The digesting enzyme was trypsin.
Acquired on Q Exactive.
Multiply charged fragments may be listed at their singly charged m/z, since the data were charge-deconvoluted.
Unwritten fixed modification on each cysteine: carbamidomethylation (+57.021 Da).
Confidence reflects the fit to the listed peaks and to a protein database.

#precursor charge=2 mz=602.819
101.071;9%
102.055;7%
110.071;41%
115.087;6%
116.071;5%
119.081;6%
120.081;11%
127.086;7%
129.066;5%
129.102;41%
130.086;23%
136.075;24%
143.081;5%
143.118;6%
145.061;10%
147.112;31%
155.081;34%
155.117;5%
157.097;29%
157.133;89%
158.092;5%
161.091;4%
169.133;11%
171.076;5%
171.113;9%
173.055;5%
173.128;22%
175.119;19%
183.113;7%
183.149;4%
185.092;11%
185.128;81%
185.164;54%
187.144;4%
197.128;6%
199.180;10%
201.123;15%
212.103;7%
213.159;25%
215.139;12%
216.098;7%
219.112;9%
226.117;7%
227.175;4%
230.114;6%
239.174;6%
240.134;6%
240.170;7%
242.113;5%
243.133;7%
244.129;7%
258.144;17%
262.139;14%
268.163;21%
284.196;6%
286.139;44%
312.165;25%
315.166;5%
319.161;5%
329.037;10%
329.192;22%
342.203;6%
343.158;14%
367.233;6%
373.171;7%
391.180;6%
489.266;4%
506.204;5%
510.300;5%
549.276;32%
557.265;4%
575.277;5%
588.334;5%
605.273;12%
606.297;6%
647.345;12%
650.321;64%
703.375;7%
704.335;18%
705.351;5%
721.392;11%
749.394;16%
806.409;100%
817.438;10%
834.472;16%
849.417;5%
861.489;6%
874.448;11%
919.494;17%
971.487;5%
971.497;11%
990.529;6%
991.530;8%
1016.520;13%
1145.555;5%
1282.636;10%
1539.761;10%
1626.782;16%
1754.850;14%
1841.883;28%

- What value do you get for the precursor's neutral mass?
  With 1.00728 as the proton mass, (m/z − 1.00728) × 2 = 1203.623 Da.

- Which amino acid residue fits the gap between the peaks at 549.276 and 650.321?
  The distance between the peaks is 101.045, which fits the residue mass of threonine (T), 101.048.

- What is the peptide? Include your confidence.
  1) GDIIGVTGYPGR, 99%

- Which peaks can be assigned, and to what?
  y8 806.409 | y6 650.321 | b3 286.139 | y5 549.276 | y3-NH3 312.165 | imm(Y) 136.075 | y3 329.192 | y1 175.119 | y9 919.494 | a3 258.144 | y7 749.394 | a2 145.061 | internal DII 342.203 | internal IIG 284.196 | y1-NH3 158.092 | internal GVTG 315.166 | b2 173.055

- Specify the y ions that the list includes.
  y1, y3, y5, y6, y7, y8 and y9.